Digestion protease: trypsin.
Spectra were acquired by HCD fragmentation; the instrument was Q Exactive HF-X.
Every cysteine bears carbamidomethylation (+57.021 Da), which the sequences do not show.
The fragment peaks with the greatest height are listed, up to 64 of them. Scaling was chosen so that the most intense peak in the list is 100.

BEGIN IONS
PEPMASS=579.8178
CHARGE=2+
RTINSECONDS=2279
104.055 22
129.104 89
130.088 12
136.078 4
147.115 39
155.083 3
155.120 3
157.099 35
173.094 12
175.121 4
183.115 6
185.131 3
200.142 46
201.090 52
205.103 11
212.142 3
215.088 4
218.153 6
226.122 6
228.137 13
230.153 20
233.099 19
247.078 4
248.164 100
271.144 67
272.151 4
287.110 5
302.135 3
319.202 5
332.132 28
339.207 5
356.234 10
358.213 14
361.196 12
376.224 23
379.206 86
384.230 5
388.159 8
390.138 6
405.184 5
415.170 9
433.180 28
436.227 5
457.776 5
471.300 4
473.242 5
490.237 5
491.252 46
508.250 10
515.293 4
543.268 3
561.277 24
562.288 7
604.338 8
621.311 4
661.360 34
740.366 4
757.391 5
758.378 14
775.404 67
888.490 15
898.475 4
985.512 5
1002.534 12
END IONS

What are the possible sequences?
  GVNINGLN[Deamidated]GTAK (0.99)

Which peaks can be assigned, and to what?
129.104 a(2)+ | 271.144 b(3)+ | 775.404 y(8)+ | 200.142 y(2)-H2O+ | 491.252 y(5)+ | 147.115 y(1)+ | 157.099 b(2)+ | 661.360 y(7)+ | 376.224 y(4)+ | 888.490 y(9)+ | 758.378 y(8)-NH3+ | 358.213 y(4)-H2O+ | 228.137 internal-NI | 1002.534 y(10)+ | 173.094 internal-TA | 130.088 y(1)-NH3+ | 356.234 a(4)+ | 604.338 y(6)+ | 218.153 y(2)+ | 757.391 y(8)-H2O+ | 985.512 y(10)-NH3+ | 384.230 b(4)+ | 473.242 y(5)-H2O+ | 319.202 y(3)+ | 155.083 internal-TA-H2O

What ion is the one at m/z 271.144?
m/z 271.144 represents b(3)+, namely the first 3 residues (GVN), charge 1+.

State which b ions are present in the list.
b2, b3 and b4.

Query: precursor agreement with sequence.
The error is +14.7 ppm, given a calculated m/z of 579.8093.